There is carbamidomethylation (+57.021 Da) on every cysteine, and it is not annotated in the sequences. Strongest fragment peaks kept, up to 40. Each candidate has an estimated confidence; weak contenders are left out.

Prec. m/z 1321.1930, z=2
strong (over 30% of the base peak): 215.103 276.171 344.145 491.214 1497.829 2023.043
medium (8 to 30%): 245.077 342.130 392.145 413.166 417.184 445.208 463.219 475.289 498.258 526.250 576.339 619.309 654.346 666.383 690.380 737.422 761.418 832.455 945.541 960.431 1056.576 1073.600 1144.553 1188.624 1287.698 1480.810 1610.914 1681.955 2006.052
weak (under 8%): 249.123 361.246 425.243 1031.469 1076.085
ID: VDEFKPEDALPIVDQLAANTNTLK, probability 0.99
Modified residues: none
Theoretical neutral mass: 2640.3647 Da
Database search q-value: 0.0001
Source protein: Nuclear anchorage protein 1 (anc-1, Q9N4M4)
Taxon: Caenorhabditis elegans
Neutral mass: 2640.371 Da
Matched peaks:
y3	361.246
y4	475.289
y5	576.339
y6	690.380
y7	761.418
y8	832.455
y9	945.541
y10	1073.600
y11	1188.624
y12	1287.698
y14	1497.829
y15	1610.914
y16	1681.955
y20^2	1076.085
b2	215.103
b3	344.145
b4	491.214
b5	619.309
b8	960.431
b9	1031.469
b10	1144.553
y10-NH3	1056.576
y14-NH3	1480.810
y19-NH3	2006.052
a4	463.219
int. DE	245.077
int. FK	276.171
int. PED	342.130
int. DEF	392.145
int. PEDA	413.166
int. PIVD	425.243
int. PEDAL	526.250
int. PIVDQL	666.383

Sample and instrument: Species in the dataset: Caenorhabditis elegans and Homo sapiens. The peptides result from digestion with trypsin. Measured on Q Exactive HF (HCD).